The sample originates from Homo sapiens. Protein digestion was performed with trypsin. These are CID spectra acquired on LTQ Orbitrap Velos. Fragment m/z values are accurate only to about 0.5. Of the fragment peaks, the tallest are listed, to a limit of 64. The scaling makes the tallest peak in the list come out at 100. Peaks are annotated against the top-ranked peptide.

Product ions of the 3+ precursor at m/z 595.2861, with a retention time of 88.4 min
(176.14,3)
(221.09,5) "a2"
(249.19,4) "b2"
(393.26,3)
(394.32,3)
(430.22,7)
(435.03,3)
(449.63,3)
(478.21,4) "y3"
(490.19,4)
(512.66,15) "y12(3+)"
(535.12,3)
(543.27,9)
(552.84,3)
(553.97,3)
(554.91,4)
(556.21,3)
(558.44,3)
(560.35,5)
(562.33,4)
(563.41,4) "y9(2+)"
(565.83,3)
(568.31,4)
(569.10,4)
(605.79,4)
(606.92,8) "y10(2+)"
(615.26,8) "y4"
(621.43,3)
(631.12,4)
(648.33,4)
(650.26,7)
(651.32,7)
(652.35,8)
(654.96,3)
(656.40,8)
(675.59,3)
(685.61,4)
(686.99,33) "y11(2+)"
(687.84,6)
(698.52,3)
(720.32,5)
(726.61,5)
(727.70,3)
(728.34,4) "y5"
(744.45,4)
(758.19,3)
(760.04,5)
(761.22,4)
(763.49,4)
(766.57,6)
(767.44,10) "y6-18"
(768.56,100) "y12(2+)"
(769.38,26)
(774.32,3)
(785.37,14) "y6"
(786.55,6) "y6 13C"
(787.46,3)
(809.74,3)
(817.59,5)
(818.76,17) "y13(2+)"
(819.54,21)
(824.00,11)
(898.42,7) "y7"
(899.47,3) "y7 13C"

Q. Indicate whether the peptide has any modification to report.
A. Affirmative: carbamidomethylation on C4, carbamidomethylation on C12 and a heavy SILAC label on K14.

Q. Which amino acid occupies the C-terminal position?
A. K, lysine.

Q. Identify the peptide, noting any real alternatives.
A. FTYC(+57.02)SQVLGLHC(+57.02)YK(+8.01) (99%)

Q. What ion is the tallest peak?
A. m/z 768.56 is assigned as y12(2+), that is, the last 12 residues (YCSQVLGLHCYK), charge 2+.

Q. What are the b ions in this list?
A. b2.

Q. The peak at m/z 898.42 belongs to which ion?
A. m/z 898.42 is identified as y7, representing the last 7 residues (LGLHCYK), charge 1+.